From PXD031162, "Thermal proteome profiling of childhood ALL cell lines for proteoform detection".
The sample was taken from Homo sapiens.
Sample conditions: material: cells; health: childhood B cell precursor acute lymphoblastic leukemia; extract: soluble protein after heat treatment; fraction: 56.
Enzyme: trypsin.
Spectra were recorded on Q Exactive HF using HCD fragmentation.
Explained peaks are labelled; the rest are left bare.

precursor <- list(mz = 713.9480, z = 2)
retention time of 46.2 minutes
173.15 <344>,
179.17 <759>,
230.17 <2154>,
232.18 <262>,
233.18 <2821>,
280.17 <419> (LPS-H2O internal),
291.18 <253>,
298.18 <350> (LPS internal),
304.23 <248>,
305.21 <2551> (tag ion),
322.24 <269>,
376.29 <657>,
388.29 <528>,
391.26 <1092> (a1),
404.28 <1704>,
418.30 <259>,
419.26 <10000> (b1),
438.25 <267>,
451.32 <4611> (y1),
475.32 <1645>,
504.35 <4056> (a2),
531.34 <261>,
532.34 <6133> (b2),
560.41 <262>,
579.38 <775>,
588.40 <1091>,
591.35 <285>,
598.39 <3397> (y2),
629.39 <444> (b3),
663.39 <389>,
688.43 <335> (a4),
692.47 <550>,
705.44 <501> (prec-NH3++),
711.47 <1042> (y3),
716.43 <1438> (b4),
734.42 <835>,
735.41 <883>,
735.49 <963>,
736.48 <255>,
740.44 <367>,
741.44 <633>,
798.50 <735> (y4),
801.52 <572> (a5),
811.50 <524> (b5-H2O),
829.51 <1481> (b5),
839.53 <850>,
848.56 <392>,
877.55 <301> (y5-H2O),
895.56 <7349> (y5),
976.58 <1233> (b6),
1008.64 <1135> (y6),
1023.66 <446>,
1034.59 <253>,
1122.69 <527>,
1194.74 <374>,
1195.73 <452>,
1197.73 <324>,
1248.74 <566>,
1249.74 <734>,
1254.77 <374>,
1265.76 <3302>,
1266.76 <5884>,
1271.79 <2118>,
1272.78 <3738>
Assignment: [TMTpro]-NLPSLFK[TMTpro]
How sure: 99%
Elemental formula: C55[13C]14H113N11[15N]4O16
Precursor error: -1.8 ppm
Explained intensity: 55%
Organism: Homo sapiens
Observed mass: 1425.881 Da
Residues the ladder does not order: none